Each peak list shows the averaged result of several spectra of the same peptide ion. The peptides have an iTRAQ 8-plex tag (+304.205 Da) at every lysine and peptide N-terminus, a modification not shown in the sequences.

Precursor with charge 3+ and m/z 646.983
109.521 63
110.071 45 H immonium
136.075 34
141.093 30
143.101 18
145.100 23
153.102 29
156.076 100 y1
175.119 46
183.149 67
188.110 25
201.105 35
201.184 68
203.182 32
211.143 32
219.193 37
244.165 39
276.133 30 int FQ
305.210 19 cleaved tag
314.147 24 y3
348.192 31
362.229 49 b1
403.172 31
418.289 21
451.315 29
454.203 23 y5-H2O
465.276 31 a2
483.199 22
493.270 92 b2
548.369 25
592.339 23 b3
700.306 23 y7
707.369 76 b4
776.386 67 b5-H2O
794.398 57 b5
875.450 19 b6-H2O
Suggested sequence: GMVDSVFQAPMGTGTH
How sure: confident
Modified residues: only the fixed ones
Molecular formula: C76[13C]7H131N22[15N]O26S2
Monoisotopic mass: 1937.9282 Da
Explained intensity: 48%
Residues the ladder does not order: V6-A9, P10-T13, G14-T15

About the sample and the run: Biological source: Arabidopsis thaliana. Dissociation method: HCD.